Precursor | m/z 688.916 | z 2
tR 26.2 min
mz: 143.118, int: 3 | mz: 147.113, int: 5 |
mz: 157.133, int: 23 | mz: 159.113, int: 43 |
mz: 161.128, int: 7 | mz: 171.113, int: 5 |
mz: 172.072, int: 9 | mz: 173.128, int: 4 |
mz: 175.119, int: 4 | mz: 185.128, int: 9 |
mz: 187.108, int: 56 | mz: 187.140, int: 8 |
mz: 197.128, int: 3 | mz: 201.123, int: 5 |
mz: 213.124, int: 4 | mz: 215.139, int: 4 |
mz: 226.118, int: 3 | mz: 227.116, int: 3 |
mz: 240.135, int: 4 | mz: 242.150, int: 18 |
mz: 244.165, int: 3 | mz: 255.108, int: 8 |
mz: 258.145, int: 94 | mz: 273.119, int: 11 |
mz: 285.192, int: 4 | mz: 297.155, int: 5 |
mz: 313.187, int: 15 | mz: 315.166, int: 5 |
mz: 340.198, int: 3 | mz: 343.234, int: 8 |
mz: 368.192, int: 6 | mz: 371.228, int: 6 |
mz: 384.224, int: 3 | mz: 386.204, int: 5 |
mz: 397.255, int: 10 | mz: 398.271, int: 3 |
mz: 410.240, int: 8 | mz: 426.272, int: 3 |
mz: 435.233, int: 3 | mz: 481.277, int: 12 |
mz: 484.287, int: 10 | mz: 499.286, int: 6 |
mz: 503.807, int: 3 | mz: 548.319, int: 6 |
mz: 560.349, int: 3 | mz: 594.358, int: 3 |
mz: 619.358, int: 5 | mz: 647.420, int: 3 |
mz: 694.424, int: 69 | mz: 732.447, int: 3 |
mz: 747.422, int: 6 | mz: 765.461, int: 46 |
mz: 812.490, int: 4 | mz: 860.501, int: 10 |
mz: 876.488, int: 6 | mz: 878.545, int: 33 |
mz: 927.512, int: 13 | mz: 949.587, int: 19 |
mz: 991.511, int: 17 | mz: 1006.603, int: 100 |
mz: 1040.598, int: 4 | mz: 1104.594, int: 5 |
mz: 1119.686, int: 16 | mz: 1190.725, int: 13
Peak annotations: 143.118 is VA-CO internal | 147.113 is y1 | 157.133 is AI-CO internal | 159.113 is a2 | 171.113 is VA internal | 173.128 is LS-CO internal | 185.128 is AI internal | 187.108 is b2 | 201.123 is LS internal | 240.135 is b3-H2O | 242.150 is AIG internal | 258.145 is b3 | 313.187 is AIGA internal | 343.234 is a4 | 371.228 is b4 | 397.255 is y3 | 410.240 is b5-H2O | 435.233 is PLSH internal | 481.277 is b6-H2O | 484.287 is y4 | 499.286 is b6 | 503.807 is y10(2+) | 548.319 is PLSHL internal | 560.349 is y11(2+) | 594.358 is b7-H2O | 694.424 is y6 | 765.461 is y7 | 878.545 is y8 | 949.587 is y9 | 1006.603 is y10 | 1119.686 is y11 | 1190.725 is y12
First choice: SVAIGALAPLSHLK
Probability correct: 99%
Mods: none
Share of listed intensity explained: 78%
Bond coverage: 10 of 13
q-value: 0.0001
Source protein: Immunoglobulin superfamily containing leucine-rich repeat protein (Islr, Q6GU68)
Location: 88-101
Taxon: Mus musculus
Order not fixed by the main ion series: S1-V2, P9-L10, H12-L13

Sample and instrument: Sample origin: Mus musculus. Conditions of this sample: strain: C2C12A2 myoblast subclone; material: small extracellular vesicles (exosomes) from culture supernatant; extract: ultracentrifugation exosome pellet, SDS-PAGE in-gel trypsin digest. Protease: trypsin. Run on Orbitrap Exploris 240, fragmented with HCD.